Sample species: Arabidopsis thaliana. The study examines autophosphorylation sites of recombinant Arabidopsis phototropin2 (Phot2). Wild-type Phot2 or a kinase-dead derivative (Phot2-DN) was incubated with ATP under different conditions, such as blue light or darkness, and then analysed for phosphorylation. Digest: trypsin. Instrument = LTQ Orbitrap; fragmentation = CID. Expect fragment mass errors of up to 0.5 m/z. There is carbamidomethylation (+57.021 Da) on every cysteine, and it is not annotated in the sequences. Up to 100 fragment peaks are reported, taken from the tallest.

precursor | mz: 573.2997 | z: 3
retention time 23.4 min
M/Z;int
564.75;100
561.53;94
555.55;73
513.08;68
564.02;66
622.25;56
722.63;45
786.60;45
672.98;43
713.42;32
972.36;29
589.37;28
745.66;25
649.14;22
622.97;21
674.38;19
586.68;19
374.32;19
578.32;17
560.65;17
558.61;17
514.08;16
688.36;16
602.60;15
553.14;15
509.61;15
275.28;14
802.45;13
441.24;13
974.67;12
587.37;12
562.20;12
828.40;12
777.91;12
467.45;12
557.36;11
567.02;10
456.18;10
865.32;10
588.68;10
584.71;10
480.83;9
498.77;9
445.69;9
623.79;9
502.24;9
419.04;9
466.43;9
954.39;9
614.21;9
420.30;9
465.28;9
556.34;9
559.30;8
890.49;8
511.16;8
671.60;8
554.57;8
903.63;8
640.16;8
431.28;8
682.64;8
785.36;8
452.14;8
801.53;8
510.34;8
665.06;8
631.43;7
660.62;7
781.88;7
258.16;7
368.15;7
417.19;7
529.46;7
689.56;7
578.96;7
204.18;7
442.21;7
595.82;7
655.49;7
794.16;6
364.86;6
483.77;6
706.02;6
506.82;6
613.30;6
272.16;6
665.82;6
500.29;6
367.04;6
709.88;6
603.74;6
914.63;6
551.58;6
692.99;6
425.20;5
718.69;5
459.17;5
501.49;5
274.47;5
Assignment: RFLQGPETDQATVQK [0.99]
Modified residues: none; Formula: C74H120N22O25; Error: -1.3 ppm; Intensity explained: 21%; Cleavages seen: 9 of 14; Measured neutral mass: 1716.877 Da
Peak identities: b11²⁺ at 622.25, b13²⁺ at 722.63, b14²⁺ at 786.60, b12²⁺ at 672.98, b13-H2O²⁺ at 713.42, y6 at 674.38, y3 at 374.32, y2 at 275.28, b7 at 828.40, y8²⁺ at 445.69, b8²⁺ at 465.28, y8 at 890.49, y9²⁺ at 510.34, b3 at 417.19